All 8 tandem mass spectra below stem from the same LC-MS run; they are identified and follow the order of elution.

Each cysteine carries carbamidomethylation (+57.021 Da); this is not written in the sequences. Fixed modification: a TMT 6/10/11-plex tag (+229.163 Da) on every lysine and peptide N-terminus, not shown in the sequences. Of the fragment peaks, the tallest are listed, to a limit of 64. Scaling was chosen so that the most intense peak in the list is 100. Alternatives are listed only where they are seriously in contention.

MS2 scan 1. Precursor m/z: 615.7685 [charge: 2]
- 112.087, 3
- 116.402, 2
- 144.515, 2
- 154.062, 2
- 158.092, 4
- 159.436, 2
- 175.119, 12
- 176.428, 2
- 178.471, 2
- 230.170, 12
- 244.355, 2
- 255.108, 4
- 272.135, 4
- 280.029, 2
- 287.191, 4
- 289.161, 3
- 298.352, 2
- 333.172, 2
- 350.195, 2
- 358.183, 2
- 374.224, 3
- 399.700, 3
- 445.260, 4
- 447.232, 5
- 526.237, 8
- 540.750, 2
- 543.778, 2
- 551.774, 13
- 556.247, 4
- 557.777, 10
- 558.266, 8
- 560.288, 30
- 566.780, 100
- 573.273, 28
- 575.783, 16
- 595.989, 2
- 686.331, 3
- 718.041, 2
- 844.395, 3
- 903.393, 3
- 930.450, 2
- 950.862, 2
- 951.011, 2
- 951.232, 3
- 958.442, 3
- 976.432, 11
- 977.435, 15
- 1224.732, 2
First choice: GSADGS(+79.97)GTNR
Confidence: high
Runners-up: none close
Elemental formula: C41[13C]4H77N15[15N]O22P
Theoretical neutral mass: 1229.5240 Da
Source protein: Nephrocystin 3-like N-terminal domain-containing protein (CHLRE_12g512750v5, A0A2K3D2H6)
Protein positions: 133-142
Order taken from the database: G5-S6, G7-T8
Ion assignments:
- 112.087, 3 [immonium R-17]
- 116.402, 2 [unknown]
- 144.515, 2 [unknown]
- 154.062, 2 [unknown]
- 158.092, 4 [y(1)-17]
- 159.436, 2 [unknown]
- 175.119, 12 [y(1)]
- 176.428, 2 [unknown]
- 178.471, 2 [unknown]
- 230.170, 12 [whole tag]
- 244.355, 2 [unknown]
- 255.108, 4 [unknown]
- 272.135, 4 [y(2)-17]
- 280.029, 2 [unknown]
- 287.191, 4 [b(1)]
- 289.161, 3 [y(2)]
- 298.352, 2 [unknown]
- 333.172, 2 [unknown]
- 350.195, 2 [unknown]
- 358.183, 2 [unknown]
- 374.224, 3 [b(2)]
- 399.700, 3 [unknown]
- 445.260, 4 [b(3)]
- 447.232, 5 [y(4)]
- 526.237, 8 [unknown]
- 540.750, 2 [unknown]
- 543.778, 2 [unknown]
- 551.774, 13 [unknown]
- 556.247, 4 [unknown]
- 557.777, 10 [unknown]
- 558.266, 8 [unknown]
- 560.288, 30 [b(4)]
- 566.780, 100 [precursor-98^2]
- 573.273, 28 [y(6)-98]
- 575.783, 16 [unknown]
- 595.989, 2 [unknown]
- 686.331, 3 [b(6)-98]
- 718.041, 2 [unknown]
- 844.395, 3 [b(8)-98]
- 903.393, 3 [unknown]
- 930.450, 2 [unknown]
- 950.862, 2 [unknown]
- 951.011, 2 [unknown]
- 951.232, 3 [unknown]
- 958.442, 3 [b(9)-98]
- 976.432, 11 [unknown]
- 977.435, 15 [unknown]
- 1224.732, 2 [unknown]

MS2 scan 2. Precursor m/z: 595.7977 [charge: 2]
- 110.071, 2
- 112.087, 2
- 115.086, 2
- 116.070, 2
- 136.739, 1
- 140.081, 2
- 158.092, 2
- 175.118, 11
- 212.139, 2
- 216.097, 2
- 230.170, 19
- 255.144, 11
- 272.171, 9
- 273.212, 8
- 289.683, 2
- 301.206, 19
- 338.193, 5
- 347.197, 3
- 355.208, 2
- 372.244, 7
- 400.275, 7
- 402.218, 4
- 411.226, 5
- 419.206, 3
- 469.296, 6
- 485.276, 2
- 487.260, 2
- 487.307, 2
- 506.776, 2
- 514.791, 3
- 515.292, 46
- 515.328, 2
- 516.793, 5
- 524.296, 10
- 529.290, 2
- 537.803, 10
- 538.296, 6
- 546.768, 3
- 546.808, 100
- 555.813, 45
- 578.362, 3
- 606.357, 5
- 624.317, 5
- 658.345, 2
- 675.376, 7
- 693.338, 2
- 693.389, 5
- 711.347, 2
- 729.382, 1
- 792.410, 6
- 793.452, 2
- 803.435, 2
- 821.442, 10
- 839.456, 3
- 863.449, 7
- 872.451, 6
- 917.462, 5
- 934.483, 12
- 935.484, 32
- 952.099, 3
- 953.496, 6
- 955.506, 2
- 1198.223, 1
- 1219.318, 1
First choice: AVS(+79.97)HSQPR
Confidence: high
Runners-up: none close
Elemental formula: C44[13C]4H81N15[15N]O17P
Theoretical neutral mass: 1189.5808 Da
Source protein: SAM domain-containing protein (CHLRE_10g419950v5, A0A2K3D937)
Protein positions: 149-156
Order taken from the database: S5-Q6
Ion assignments:
- 110.071, 2 [immonium H]
- 112.087, 2 [immonium R-17]
- 115.086, 2 [unknown]
- 116.070, 2 [unknown]
- 136.739, 1 [unknown]
- 140.081, 2 [unknown]
- 158.092, 2 [y(1)-17]
- 175.118, 11 [y(1)]
- 212.139, 2 [unknown]
- 216.097, 2 [internal SQ]
- 230.170, 19 [whole tag]
- 255.144, 11 [y(2)-17]
- 272.171, 9 [y(2)]
- 273.212, 8 [a(1)]
- 289.683, 2 [unknown]
- 301.206, 19 [b(1)]
- 338.193, 5 [unknown]
- 347.197, 3 [b(5)-98^2]
- 355.208, 2 [unknown]
- 372.244, 7 [unknown]
- 400.275, 7 [b(2)]
- 402.218, 4 [unknown]
- 411.226, 5 [b(6)-98^2]
- 419.206, 3 [unknown]
- 469.296, 6 [b(3)-98]
- 485.276, 2 [unknown]
- 487.260, 2 [y(4)]
- 487.307, 2 [unknown]
- 506.776, 2 [unknown]
- 514.791, 3 [unknown]
- 515.292, 46 [unknown]
- 515.328, 2 [unknown]
- 516.793, 5 [unknown]
- 524.296, 10 [unknown]
- 529.290, 2 [unknown]
- 537.803, 10 [unknown]
- 538.296, 6 [unknown]
- 546.768, 3 [unknown]
- 546.808, 100 [precursor-98^2]
- 555.813, 45 [unknown]
- 578.362, 3 [unknown]
- 606.357, 5 [b(4)-98]
- 624.317, 5 [y(5)]
- 658.345, 2 [unknown]
- 675.376, 7 [unknown]
- 693.338, 2 [y(6)-98]
- 693.389, 5 [b(5)-98]
- 711.347, 2 [unknown]
- 729.382, 1 [unknown]
- 792.410, 6 [y(7)-98]
- 793.452, 2 [unknown]
- 803.435, 2 [unknown]
- 821.442, 10 [b(6)-98]
- 839.456, 3 [unknown]
- 863.449, 7 [unknown]
- 872.451, 6 [unknown]
- 917.462, 5 [unknown]
- 934.483, 12 [unknown]
- 935.484, 32 [unknown]
- 952.099, 3 [unknown]
- 953.496, 6 [unknown]
- 955.506, 2 [unknown]
- 1198.223, 1 [unknown]
- 1219.318, 1 [unknown]

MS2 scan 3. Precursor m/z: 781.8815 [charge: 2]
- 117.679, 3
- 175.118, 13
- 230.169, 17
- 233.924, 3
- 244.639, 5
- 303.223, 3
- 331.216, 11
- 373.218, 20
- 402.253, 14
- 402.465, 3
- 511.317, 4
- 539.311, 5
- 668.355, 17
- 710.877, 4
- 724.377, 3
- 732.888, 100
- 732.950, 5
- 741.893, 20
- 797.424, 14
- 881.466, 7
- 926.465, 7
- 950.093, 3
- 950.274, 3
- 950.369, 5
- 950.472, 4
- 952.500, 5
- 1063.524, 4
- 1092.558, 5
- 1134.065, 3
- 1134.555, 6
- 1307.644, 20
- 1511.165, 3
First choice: TAHEVNAAS(+79.97)PTR
Confidence: high
Runners-up: none close
Elemental formula: C59[13C]4H105N19[15N]O24P
Theoretical neutral mass: 1561.7453 Da
Order taken from the database: V5-N6, A8-S9, P10-T11
Ion assignments:
- 117.679, 3 [unknown]
- 175.118, 13 [y(1)]
- 230.169, 17 [whole tag]
- 233.924, 3 [unknown]
- 244.639, 5 [unknown]
- 303.223, 3 [a(1)]
- 331.216, 11 [b(1)]
- 373.218, 20 [y(3)]
- 402.253, 14 [b(2)]
- 402.465, 3 [unknown]
- 511.317, 4 [a(3)]
- 539.311, 5 [b(3)]
- 668.355, 17 [b(4)]
- 710.877, 4 [unknown]
- 724.377, 3 [unknown]
- 732.888, 100 [precursor-98^2]
- 732.950, 5 [unknown]
- 741.893, 20 [unknown]
- 797.424, 14 [y(8)-98]
- 881.466, 7 [b(6)]
- 926.465, 7 [y(9)-98]
- 950.093, 3 [unknown]
- 950.274, 3 [unknown]
- 950.369, 5 [unknown]
- 950.472, 4 [unknown]
- 952.500, 5 [b(7)]
- 1063.524, 4 [y(10)-98]
- 1092.558, 5 [b(9)-98]
- 1134.065, 3 [unknown]
- 1134.555, 6 [y(11)-98]
- 1307.644, 20 [unknown]
- 1511.165, 3 [unknown]

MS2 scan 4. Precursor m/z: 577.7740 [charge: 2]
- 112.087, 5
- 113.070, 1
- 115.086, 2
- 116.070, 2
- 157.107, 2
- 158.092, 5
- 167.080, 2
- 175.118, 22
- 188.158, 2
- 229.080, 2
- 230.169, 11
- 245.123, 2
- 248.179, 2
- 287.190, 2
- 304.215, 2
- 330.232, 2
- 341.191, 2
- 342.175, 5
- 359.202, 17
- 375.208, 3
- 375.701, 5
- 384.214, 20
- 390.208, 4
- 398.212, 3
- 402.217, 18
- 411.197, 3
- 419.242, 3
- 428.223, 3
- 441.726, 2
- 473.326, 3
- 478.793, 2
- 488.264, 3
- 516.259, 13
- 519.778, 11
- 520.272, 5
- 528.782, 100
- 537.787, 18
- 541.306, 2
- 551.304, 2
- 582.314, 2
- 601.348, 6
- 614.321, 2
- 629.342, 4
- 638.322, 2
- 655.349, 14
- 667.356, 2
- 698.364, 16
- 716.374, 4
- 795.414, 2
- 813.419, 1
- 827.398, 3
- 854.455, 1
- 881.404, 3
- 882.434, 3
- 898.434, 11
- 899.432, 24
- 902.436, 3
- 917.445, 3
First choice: GDNLS(+79.97)PSR
Confidence: high
Runners-up: none close
Elemental formula: C41[13C]4H77N13[15N]O19P
Theoretical neutral mass: 1153.5332 Da
Source protein: Cyclic nucleotide-binding domain-containing protein (CHLRE_02g093850v5, A0A2K3E1G8)
Protein positions: 1483-1490
Order taken from the database: P6-S7
Ion assignments:
- 112.087, 5 [immonium R-17]
- 113.070, 1 [unknown]
- 115.086, 2 [unknown]
- 116.070, 2 [unknown]
- 157.107, 2 [y(1)-18]
- 158.092, 5 [y(1)-17]
- 167.080, 2 [unknown]
- 175.118, 22 [y(1)]
- 188.158, 2 [unknown]
- 229.080, 2 [unknown]
- 230.169, 11 [whole tag]
- 245.123, 2 [y(2)-17]
- 248.179, 2 [unknown]
- 287.190, 2 [b(1)]
- 304.215, 2 [unknown]
- 330.232, 2 [unknown]
- 341.191, 2 [y(3)-18]
- 342.175, 5 [y(3)-17]
- 359.202, 17 [y(3)]
- 375.208, 3 [unknown]
- 375.701, 5 [unknown]
- 384.214, 20 [unknown]
- 390.208, 4 [unknown]
- 398.212, 3 [unknown]
- 402.217, 18 [b(2)]
- 411.197, 3 [unknown]
- 419.242, 3 [unknown]
- 428.223, 3 [y(4)-98]
- 441.726, 2 [unknown]
- 473.326, 3 [unknown]
- 478.793, 2 [unknown]
- 488.264, 3 [a(3)]
- 516.259, 13 [b(3)]
- 519.778, 11 [unknown]
- 520.272, 5 [unknown]
- 528.782, 100 [precursor-98^2]
- 537.787, 18 [unknown]
- 541.306, 2 [y(5)-98]
- 551.304, 2 [unknown]
- 582.314, 2 [unknown]
- 601.348, 6 [a(4)]
- 614.321, 2 [unknown]
- 629.342, 4 [b(4)]
- 638.322, 2 [unknown]
- 655.349, 14 [y(6)-98]
- 667.356, 2 [unknown]
- 698.364, 16 [b(5)-98]
- 716.374, 4 [unknown]
- 795.414, 2 [b(6)-98]
- 813.419, 1 [unknown]
- 827.398, 3 [unknown]
- 854.455, 1 [unknown]
- 881.404, 3 [unknown]
- 882.434, 3 [unknown]
- 898.434, 11 [unknown]
- 899.432, 24 [unknown]
- 902.436, 3 [unknown]
- 917.445, 3 [unknown]

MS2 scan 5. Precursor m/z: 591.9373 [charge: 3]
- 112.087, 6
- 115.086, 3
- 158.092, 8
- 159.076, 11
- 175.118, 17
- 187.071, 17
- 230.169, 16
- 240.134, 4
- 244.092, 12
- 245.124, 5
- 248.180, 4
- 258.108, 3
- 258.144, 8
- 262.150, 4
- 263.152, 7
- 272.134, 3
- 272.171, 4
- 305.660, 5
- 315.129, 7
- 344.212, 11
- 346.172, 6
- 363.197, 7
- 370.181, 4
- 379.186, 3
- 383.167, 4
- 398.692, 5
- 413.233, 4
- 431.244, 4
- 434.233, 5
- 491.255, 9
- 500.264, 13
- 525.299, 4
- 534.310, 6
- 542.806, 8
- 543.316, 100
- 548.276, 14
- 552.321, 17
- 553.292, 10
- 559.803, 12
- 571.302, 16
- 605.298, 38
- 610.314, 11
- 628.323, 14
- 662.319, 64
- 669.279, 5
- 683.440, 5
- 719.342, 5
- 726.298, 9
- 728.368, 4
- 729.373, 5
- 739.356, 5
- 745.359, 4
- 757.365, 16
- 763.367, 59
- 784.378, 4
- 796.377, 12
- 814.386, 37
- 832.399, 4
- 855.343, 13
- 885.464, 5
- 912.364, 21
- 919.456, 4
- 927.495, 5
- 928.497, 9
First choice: NSS(+79.97)AGEGVTGGGGATSR
Confidence: fairly high
Runners-up: NS(+79.97)SAGEGVTGGGGATSR (very low)
Elemental formula: C63[13C]4H114N22[15N]O31P
Theoretical neutral mass: 1772.7893 Da
Source protein: Uncharacterized protein (CHLRE_03g181100v5, A0A2K3DXS8)
Protein positions: 451-467
Order taken from the database: S3-A4
Ion assignments, taking the likeliest candidate:
- 112.087, 6 [immonium R-17]
- 115.086, 3 [unknown]
- 158.092, 8 [y(1)-17]
- 159.076, 11 [internal TG]
- 175.118, 17 [y(1)]
- 187.071, 17 [internal GE]
- 230.169, 16 [whole tag]
- 240.134, 4 [internal GVT-18]
- 244.092, 12 [internal GEG]
- 245.124, 5 [y(2)-17]
- 248.180, 4 [unknown]
- 258.108, 3 [internal AGE]
- 258.144, 8 [internal GVT]
- 262.150, 4 [y(2)]
- 263.152, 7 [unknown]
- 272.134, 3 [unknown]
- 272.171, 4 [unknown]
- 305.660, 5 [unknown]
- 315.129, 7 [internal AGEG]
- 344.212, 11 [b(1)]
- 346.172, 6 [y(3)-17]
- 363.197, 7 [y(3)]
- 370.181, 4 [unknown]
- 379.186, 3 [unknown]
- 383.167, 4 [unknown]
- 398.692, 5 [unknown]
- 413.233, 4 [b(2)-18]
- 431.244, 4 [b(2)]
- 434.233, 5 [y(4)]
- 491.255, 9 [y(5)]
- 500.264, 13 [b(3)-98]
- 525.299, 4 [unknown]
- 534.310, 6 [unknown]
- 542.806, 8 [unknown]
- 543.316, 100 [unknown]
- 548.276, 14 [y(6)]
- 552.321, 17 [unknown]
- 553.292, 10 [unknown]
- 559.803, 12 [unknown]
- 571.302, 16 [b(4)-98]
- 605.298, 38 [y(7)]
- 610.314, 11 [unknown]
- 628.323, 14 [b(5)-98]
- 662.319, 64 [y(8)]
- 669.279, 5 [b(4)]
- 683.440, 5 [unknown]
- 719.342, 5 [unknown]
- 726.298, 9 [b(5)]
- 728.368, 4 [unknown]
- 729.373, 5 [unknown]
- 739.356, 5 [unknown]
- 745.359, 4 [y(9)-18]
- 757.365, 16 [b(6)-98]
- 763.367, 59 [y(9)]
- 784.378, 4 [unknown]
- 796.377, 12 [unknown]
- 814.386, 37 [b(7)-98]
- 832.399, 4 [unknown]
- 855.343, 13 [b(6)]
- 885.464, 5 [unknown]
- 912.364, 21 [b(7)]
- 919.456, 4 [y(11)]
- 927.495, 5 [unknown]
- 928.497, 9 [unknown]

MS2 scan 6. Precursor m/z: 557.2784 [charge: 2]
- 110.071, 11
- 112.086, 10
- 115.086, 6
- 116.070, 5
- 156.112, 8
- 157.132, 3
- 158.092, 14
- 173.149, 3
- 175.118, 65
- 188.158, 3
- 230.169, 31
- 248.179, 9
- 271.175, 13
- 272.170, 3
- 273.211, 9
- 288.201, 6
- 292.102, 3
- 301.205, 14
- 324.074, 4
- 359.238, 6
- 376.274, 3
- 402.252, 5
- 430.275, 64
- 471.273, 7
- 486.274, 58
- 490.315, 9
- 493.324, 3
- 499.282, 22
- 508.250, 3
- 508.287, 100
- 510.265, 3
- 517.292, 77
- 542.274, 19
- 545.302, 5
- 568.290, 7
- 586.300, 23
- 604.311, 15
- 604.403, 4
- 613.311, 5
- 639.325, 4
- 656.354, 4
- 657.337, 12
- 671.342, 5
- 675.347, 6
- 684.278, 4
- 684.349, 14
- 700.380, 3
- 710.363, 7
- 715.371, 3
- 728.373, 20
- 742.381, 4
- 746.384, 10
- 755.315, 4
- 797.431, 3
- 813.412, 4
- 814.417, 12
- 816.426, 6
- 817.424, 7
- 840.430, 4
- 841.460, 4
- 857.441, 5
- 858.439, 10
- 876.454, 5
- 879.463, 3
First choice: ATS(+79.97)DAALR
Confidence: high
Runners-up: none close
Elemental formula: C40[13C]4H78N12[15N]O18P
Theoretical neutral mass: 1112.5430 Da
Source protein: Cyclic nucleotide-binding domain-containing protein (CHLRE_12g553900v5, A0A2K3D5Y0)
Protein positions: 39-46
Order taken from the database: none
Ion assignments:
- 110.071, 11 [unknown]
- 112.086, 10 [immonium R-17]
- 115.086, 6 [unknown]
- 116.070, 5 [unknown]
- 156.112, 8 [unknown]
- 157.132, 3 [unknown]
- 158.092, 14 [y(1)-17]
- 173.149, 3 [unknown]
- 175.118, 65 [y(1)]
- 188.158, 3 [unknown]
- 230.169, 31 [whole tag]
- 248.179, 9 [unknown]
- 271.175, 13 [y(2)-17]
- 272.170, 3 [unknown]
- 273.211, 9 [a(1)]
- 288.201, 6 [y(2)]
- 292.102, 3 [unknown]
- 301.205, 14 [b(1)]
- 324.074, 4 [unknown]
- 359.238, 6 [y(3)]
- 376.274, 3 [unknown]
- 402.252, 5 [b(2)]
- 430.275, 64 [y(4)]
- 471.273, 7 [b(3)-98]
- 486.274, 58 [unknown]
- 490.315, 9 [unknown]
- 493.324, 3 [unknown]
- 499.282, 22 [unknown]
- 508.250, 3 [unknown]
- 508.287, 100 [precursor-98^2]
- 510.265, 3 [unknown]
- 517.292, 77 [unknown]
- 542.274, 19 [unknown]
- 545.302, 5 [y(5)]
- 568.290, 7 [unknown]
- 586.300, 23 [b(4)-98]
- 604.311, 15 [unknown]
- 604.403, 4 [unknown]
- 613.311, 5 [unknown]
- 639.325, 4 [unknown]
- 656.354, 4 [unknown]
- 657.337, 12 [b(5)-98]
- 671.342, 5 [unknown]
- 675.347, 6 [unknown]
- 684.278, 4 [b(4)]
- 684.349, 14 [unknown]
- 700.380, 3 [unknown]
- 710.363, 7 [unknown]
- 715.371, 3 [y(7)-98]
- 728.373, 20 [b(6)-98]
- 742.381, 4 [unknown]
- 746.384, 10 [unknown]
- 755.315, 4 [b(5)]
- 797.431, 3 [unknown]
- 813.412, 4 [unknown]
- 814.417, 12 [unknown]
- 816.426, 6 [unknown]
- 817.424, 7 [unknown]
- 840.430, 4 [unknown]
- 841.460, 4 [b(7)-98]
- 857.441, 5 [unknown]
- 858.439, 10 [unknown]
- 876.454, 5 [unknown]
- 879.463, 3 [unknown]

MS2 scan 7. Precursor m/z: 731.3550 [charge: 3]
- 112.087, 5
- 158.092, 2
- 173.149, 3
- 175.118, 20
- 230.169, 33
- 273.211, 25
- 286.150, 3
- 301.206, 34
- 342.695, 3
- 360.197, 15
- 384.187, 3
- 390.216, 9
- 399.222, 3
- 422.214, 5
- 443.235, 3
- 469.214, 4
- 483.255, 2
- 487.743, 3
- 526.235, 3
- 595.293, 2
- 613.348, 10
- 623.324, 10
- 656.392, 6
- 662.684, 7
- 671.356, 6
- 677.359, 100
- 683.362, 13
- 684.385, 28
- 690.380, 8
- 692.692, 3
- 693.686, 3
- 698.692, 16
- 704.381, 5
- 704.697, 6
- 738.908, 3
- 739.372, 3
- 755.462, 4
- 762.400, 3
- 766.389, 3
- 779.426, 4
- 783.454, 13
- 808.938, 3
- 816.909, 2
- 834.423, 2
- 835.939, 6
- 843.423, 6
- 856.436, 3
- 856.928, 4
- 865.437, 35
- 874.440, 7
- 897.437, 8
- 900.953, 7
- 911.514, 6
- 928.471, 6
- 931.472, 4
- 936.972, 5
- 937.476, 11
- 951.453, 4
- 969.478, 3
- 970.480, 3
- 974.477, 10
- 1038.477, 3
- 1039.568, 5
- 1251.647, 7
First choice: APTGGAVQQPDRPM(+15.99)T(+79.97)GQR
Confidence: high
Runners-up: none close
Elemental formula: C84[13C]4H148N28[15N]O32PS
Theoretical neutral mass: 2191.0408 Da
Source protein: Intraflagellar transport protein 74 (IFT74, Q6RCE1)
Protein positions: 20-37
Order taken from the database: P2-G5, P10-D11, P13-T15, G16-Q17
Ion assignments:
- 112.087, 5 [immonium R-17]
- 158.092, 2 [y(1)-17]
- 173.149, 3 [unknown]
- 175.118, 20 [y(1)]
- 230.169, 33 [whole tag]
- 273.211, 25 [a(1)]
- 286.150, 3 [y(2)-17]
- 301.206, 34 [b(1)]
- 342.695, 3 [unknown]
- 360.197, 15 [y(3)]
- 384.187, 3 [internal PTGGA]
- 390.216, 9 [unknown]
- 399.222, 3 [unknown]
- 422.214, 5 [y(7)-98^2]
- 443.235, 3 [y(4)-98]
- 469.214, 4 [unknown]
- 483.255, 2 [internal PTGGAV]
- 487.743, 3 [unknown]
- 526.235, 3 [unknown]
- 595.293, 2 [unknown]
- 613.348, 10 [b(5)]
- 623.324, 10 [unknown]
- 656.392, 6 [a(6)]
- 662.684, 7 [unknown]
- 671.356, 6 [unknown]
- 677.359, 100 [unknown]
- 683.362, 13 [unknown]
- 684.385, 28 [b(6)]
- 690.380, 8 [unknown]
- 692.692, 3 [unknown]
- 693.686, 3 [unknown]
- 698.692, 16 [precursor-98^3]
- 704.381, 5 [b(12)^2]
- 704.697, 6 [unknown]
- 738.908, 3 [unknown]
- 739.372, 3 [unknown]
- 755.462, 4 [a(7)]
- 762.400, 3 [unknown]
- 766.389, 3 [unknown]
- 779.426, 4 [unknown]
- 783.454, 13 [b(7)]
- 808.938, 3 [unknown]
- 816.909, 2 [unknown]
- 834.423, 2 [unknown]
- 835.939, 6 [unknown]
- 843.423, 6 [y(7)-98]
- 856.436, 3 [unknown]
- 856.928, 4 [unknown]
- 865.437, 35 [unknown]
- 874.440, 7 [unknown]
- 897.437, 8 [y(17)-98^2]
- 900.953, 7 [unknown]
- 911.514, 6 [b(8)]
- 928.471, 6 [unknown]
- 931.472, 4 [unknown]
- 936.972, 5 [unknown]
- 937.476, 11 [unknown]
- 951.453, 4 [unknown]
- 969.478, 3 [unknown]
- 970.480, 3 [unknown]
- 974.477, 10 [unknown]
- 1038.477, 3 [unknown]
- 1039.568, 5 [b(9)]
- 1251.647, 7 [b(11)]

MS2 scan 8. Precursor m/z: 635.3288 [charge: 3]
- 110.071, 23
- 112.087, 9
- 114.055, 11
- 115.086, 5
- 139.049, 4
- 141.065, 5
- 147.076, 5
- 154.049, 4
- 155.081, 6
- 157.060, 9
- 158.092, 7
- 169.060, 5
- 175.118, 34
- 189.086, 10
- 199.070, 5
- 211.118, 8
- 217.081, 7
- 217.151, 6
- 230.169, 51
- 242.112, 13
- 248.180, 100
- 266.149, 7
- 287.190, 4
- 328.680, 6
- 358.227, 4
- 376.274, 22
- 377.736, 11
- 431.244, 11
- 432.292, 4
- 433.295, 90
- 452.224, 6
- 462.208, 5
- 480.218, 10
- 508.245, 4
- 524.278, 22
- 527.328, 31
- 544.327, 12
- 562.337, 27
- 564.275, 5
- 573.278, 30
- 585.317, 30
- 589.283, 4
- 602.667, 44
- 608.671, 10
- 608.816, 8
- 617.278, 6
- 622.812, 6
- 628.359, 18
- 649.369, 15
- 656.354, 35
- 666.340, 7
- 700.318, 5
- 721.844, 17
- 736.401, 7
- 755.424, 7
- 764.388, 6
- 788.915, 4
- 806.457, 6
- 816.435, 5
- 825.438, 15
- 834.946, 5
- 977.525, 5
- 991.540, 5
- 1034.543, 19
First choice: GSGPGAVGGNS(+79.97)ARPLAAR
Confidence: fairly high
Runners-up: none close
Elemental formula: C73[13C]4H132N26[15N]O27P
Theoretical neutral mass: 1902.9628 Da
Source protein: PAS domain-containing protein (CHLRE_08g362050v5, A0A2K3DGK9)
Protein positions: 1708-1725
Order taken from the database: S2-G3, P4-G5, G8-S11, A12-R13, P14-A17
Ion assignments:
- 110.071, 23 [unknown]
- 112.087, 9 [immonium R-17]
- 114.055, 11 [unknown]
- 115.086, 5 [unknown]
- 139.049, 4 [unknown]
- 141.065, 5 [unknown]
- 147.076, 5 [unknown]
- 154.049, 4 [unknown]
- 155.081, 6 [unknown]
- 157.060, 9 [unknown]
- 158.092, 7 [y(1)-17]
- 169.060, 5 [unknown]
- 175.118, 34 [y(1)]
- 189.086, 10 [unknown]
- 199.070, 5 [unknown]
- 211.118, 8 [unknown]
- 217.081, 7 [unknown]
- 217.151, 6 [unknown]
- 230.169, 51 [whole tag]
- 242.112, 13 [internal SGP]
- 248.180, 100 [unknown]
- 266.149, 7 [unknown]
- 287.190, 4 [b(1)]
- 328.680, 6 [unknown]
- 358.227, 4 [unknown]
- 376.274, 22 [unknown]
- 377.736, 11 [y(7)^2]
- 431.244, 11 [b(3)]
- 432.292, 4 [unknown]
- 433.295, 90 [unknown]
- 452.224, 6 [unknown]
- 462.208, 5 [unknown]
- 480.218, 10 [unknown]
- 508.245, 4 [unknown]
- 524.278, 22 [unknown]
- 527.328, 31 [y(5)]
- 544.327, 12 [unknown]
- 562.337, 27 [unknown]
- 564.275, 5 [unknown]
- 573.278, 30 [unknown]
- 585.317, 30 [b(5)]
- 589.283, 4 [unknown]
- 602.667, 44 [precursor-98^3]
- 608.671, 10 [unknown]
- 608.816, 8 [unknown]
- 617.278, 6 [unknown]
- 622.812, 6 [unknown]
- 628.359, 18 [a(6)]
- 649.369, 15 [unknown]
- 656.354, 35 [b(6)]
- 666.340, 7 [unknown]
- 700.318, 5 [unknown]
- 721.844, 17 [unknown]
- 736.401, 7 [unknown]
- 755.424, 7 [b(7)]
- 764.388, 6 [unknown]
- 788.915, 4 [unknown]
- 806.457, 6 [unknown]
- 816.435, 5 [b(17)-98^2]
- 825.438, 15 [unknown]
- 834.946, 5 [unknown]
- 977.525, 5 [unknown]
- 991.540, 5 [unknown]
- 1034.543, 19 [unknown]

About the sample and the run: The sample was obtained from Chlamydomonas reinhardtii. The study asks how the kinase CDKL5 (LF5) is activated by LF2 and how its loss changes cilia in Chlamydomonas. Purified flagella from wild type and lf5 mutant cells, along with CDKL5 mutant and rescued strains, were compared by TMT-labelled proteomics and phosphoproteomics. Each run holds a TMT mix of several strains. Sample conditions: method: TMT 6-plex, Q Exactive Plus. Digested with trypsin. Fragmentation mode: HCD.